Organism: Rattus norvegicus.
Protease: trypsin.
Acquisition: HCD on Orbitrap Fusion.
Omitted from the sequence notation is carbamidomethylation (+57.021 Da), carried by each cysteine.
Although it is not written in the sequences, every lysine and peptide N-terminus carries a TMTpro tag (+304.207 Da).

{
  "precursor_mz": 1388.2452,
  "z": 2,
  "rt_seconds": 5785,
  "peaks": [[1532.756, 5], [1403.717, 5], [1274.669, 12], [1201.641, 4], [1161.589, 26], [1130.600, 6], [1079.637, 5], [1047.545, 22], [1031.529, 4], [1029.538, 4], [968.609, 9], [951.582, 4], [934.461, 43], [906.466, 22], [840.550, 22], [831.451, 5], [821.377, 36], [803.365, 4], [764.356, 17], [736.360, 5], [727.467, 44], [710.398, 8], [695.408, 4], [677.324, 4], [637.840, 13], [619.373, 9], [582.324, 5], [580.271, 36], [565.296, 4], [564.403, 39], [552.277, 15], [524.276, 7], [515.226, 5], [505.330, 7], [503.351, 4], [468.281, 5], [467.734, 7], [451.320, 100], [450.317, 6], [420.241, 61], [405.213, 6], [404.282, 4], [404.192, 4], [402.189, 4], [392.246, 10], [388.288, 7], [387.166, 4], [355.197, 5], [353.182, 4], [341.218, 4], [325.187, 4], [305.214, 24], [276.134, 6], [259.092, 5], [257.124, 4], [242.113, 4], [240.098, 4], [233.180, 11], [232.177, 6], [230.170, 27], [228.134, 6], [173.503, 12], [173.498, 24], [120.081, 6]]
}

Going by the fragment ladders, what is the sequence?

Precursor m/z 1388.2452, charge 2+, neutral mass 2774.476 Da.

Reading from the C-terminal end, the y series starts at water plus a proton (19.018):
y1 451.320: +432.302 = K(+304.21)
y2 564.403: +113.083 = L/I
y3 727.467: +163.064 = Y
y4 840.550: +113.083 = L/I
y5 968.609: +128.059 = Q
From the final y ion to the full peptide (MH+): 1806.87 = an unread stretch

b series read N-terminus first; origin at a proton (1.007):
b1 420.241: +419.234 = D with the terminal +304.21
b2 580.271: +160.030 = C(+57.02)
b3 677.324: +97.053 = P
b4 764.356: +87.032 = S
b5 821.377: +57.021 = G
b6 934.461: +113.084 = L/I
b7 1047.545: +113.084 = L/I
b8 1161.589: +114.044 = N
b9 1274.669: +113.080 = L/I
b10 1403.717: +129.048 = E
b11 1532.756: +129.039 = E

Given the precursor mass, the b ion at 1532.756 and the y ion at 968.609 break bonds that are 275.13 apart: a gap (could be F + Q, in either order)

Reading, N- to C-terminus: DCPSGLLNLEE<275.13>QLYLK (unresolved stretches are given as masses). Leu and Ile weigh the same, so both are written L.

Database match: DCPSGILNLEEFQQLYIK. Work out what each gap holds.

The gap of 275.13 is FQ, calculated 275.127.
Total: 2774.481 Da calculated, 2774.476 Da from the precursor.

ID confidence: 0.99
Ion assignments: 120.081 imm. F | 228.134 int(LN) | 242.113 int(PSG) | 257.124 int(QQ) | 259.092 int(EE) | 276.134 int(FQ) | 305.214 tag ion | 341.218 int(ILN) | 355.197 int(PSGI) | 392.246 a1 | 404.192 int(FQQ) | 405.213 int(QLY) | 420.241 b1 | 451.320 y1 | 468.281 int(PSGIL) | 552.277 a2 | 564.403 y2 | 580.271 b2 | 582.324 int(PSGILN) | 677.324 b3 | 727.467 y3 | 736.360 a4 | 764.356 b4 | 803.365 b5-H2O | 821.377 b5 | 840.550 y4 | 906.466 a6 | 934.461 b6 | 951.582 y5-NH3 | 968.609 y5 | 1029.538 b7-H2O | 1047.545 b7 | 1079.637 y6-NH3 | 1161.589 b8 | 1274.669 b9 | 1403.717 b10 | 1532.756 b11